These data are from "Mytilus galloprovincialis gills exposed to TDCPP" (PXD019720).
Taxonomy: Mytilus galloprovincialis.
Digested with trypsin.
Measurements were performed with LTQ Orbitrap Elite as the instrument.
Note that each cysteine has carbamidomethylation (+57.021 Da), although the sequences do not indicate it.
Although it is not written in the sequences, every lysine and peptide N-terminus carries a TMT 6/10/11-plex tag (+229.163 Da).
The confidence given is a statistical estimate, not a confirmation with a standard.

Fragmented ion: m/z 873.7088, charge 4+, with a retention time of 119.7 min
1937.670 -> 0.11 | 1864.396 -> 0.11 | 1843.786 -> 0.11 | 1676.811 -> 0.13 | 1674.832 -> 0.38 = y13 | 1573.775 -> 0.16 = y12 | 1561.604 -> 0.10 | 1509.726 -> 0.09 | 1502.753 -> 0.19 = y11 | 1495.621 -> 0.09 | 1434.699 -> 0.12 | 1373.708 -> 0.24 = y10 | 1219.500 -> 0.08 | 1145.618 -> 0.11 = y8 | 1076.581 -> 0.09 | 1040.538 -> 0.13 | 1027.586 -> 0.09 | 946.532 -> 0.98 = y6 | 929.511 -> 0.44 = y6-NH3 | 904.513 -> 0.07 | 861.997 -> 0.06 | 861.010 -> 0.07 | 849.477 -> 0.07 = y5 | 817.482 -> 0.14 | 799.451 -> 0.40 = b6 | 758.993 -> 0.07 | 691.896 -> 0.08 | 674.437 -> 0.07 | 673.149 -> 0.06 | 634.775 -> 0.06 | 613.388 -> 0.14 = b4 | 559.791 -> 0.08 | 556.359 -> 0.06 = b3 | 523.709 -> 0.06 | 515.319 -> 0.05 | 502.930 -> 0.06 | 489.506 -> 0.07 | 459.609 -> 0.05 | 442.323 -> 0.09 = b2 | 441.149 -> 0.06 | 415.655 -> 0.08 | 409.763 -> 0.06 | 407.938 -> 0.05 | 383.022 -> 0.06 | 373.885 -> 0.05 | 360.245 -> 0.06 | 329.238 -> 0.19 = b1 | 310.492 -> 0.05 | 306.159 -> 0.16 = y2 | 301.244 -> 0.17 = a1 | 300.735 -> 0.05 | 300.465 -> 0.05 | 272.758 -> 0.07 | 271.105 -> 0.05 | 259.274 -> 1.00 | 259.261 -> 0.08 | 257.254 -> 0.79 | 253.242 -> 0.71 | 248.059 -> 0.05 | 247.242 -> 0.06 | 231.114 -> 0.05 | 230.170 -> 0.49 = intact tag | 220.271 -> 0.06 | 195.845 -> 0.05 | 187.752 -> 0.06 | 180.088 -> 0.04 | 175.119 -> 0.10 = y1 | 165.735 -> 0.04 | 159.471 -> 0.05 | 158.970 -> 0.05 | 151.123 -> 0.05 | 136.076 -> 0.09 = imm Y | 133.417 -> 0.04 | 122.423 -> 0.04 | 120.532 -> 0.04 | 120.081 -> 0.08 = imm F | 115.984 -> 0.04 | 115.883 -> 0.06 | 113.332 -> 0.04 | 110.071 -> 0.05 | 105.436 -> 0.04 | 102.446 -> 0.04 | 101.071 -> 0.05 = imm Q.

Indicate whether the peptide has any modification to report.
Nope.

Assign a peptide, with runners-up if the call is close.
VINGADKYSYTFTAENNAQPGKEMR
Est. probability: 99%

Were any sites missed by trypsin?
2 missed: after K7 and K22.

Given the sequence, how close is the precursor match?
The error is -1.8 ppm, given a calculated m/z of 873.7104.

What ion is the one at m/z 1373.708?
The ion y10 accounts for m/z 1373.708: the last 10 residues (NNAQPGKEMR), charge 1+.